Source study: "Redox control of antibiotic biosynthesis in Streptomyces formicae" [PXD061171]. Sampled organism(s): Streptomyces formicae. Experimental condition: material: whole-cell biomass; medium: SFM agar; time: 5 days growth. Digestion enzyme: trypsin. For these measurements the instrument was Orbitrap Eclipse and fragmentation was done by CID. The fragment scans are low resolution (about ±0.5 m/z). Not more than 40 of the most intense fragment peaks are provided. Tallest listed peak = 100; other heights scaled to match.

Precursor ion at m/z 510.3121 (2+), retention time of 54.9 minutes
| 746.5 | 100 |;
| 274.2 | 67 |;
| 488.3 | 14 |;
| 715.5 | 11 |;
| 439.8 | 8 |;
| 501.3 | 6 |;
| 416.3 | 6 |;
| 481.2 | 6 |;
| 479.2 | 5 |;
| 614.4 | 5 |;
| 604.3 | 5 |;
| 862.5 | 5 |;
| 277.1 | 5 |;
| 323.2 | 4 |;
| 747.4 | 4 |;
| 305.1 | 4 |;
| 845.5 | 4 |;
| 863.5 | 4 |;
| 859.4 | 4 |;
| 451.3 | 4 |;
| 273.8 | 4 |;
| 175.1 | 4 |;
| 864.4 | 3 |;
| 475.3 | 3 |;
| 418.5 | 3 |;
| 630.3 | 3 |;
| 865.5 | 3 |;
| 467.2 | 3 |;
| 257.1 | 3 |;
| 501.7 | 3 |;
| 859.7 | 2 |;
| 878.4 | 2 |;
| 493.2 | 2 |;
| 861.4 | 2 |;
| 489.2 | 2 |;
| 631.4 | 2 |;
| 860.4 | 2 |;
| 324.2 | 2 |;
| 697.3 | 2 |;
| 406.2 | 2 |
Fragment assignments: 175.1 is y1, 274.2 is y2, 488.3 is y4, 475.3 is b2, 631.4 is b4, 746.5 is b5, 845.5 is b6, 257.1 is y2-NH3, 501.3 is prec-H2O(2+), 489.2 is y4 M+1, 747.4 is b5 M+1
Likeliest peptide: [TMTpro]-IGGVDVR (very likely)
PTMs: a TMTpro tag on the N-terminus; Chemical formula: C38[13C]7H79N11[15N]2O13; Mass error: +0.1 ppm; Species: Streptomyces formicae; Observed mass: 1018.610 Da